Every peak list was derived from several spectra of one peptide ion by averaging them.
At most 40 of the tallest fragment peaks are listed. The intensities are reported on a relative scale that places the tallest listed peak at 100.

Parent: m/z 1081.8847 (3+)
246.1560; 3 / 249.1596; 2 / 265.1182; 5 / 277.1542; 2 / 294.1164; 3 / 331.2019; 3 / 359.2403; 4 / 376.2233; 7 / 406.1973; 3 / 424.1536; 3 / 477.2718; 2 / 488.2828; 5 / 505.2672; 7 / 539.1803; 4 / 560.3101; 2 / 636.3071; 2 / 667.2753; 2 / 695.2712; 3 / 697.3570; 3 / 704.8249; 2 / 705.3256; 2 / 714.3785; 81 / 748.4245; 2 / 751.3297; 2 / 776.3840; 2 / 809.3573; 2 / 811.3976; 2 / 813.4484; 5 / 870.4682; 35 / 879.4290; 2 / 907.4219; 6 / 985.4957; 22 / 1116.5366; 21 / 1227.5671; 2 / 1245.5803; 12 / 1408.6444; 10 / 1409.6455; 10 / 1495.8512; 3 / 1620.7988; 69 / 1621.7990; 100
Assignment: GNVEYWVALIQPGK(cr)VLYEMDGVPEELAR - 90%
Molecular formula: C149H227N35O44S
Explained intensity: 90%
Protein: Large ribosomal subunit protein uL16 (rplP, P0ADY7)
Location: 87-114
Protein's organism: Escherichia coli
Matched peaks:
246.1560; 3 y2 / 249.1596; 2 LY-CO internal / 265.1182; 5 unassigned / 277.1542; 2 LY internal / 294.1164; 3 unassigned / 331.2019; 3 unassigned / 359.2403; 4 y3 / 376.2233; 7 VLY internal / 406.1973; 3 LYE internal / 424.1536; 3 YEM internal / 477.2718; 2 unassigned / 488.2828; 5 y4 / 505.2672; 7 VLYE internal / 539.1803; 4 YEMD internal / 560.3101; 2 unassigned / 636.3071; 2 unassigned / 667.2753; 2 unassigned / 695.2712; 3 unassigned / 697.3570; 3 y6-NH3 / 704.8249; 2 y12(2+) / 705.3256; 2 y12(2+) iso1 / 714.3785; 81 y6 / 748.4245; 2 unassigned / 751.3297; 2 unassigned / 776.3840; 2 unassigned / 809.3573; 2 unassigned / 811.3976; 2 unassigned / 813.4484; 5 y7 / 870.4682; 35 y8 / 879.4290; 2 unassigned / 907.4219; 6 unassigned / 985.4957; 22 y9 / 1116.5366; 21 y10 / 1227.5671; 2 y11-H2O / 1245.5803; 12 y11 / 1408.6444; 10 y12 / 1409.6455; 10 y12 iso1 / 1495.8512; 3 unassigned / 1620.7988; 69 y14 / 1621.7990; 100 y14 iso1

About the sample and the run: Taxon: Escherichia coli. Fragmentation was done with HCD.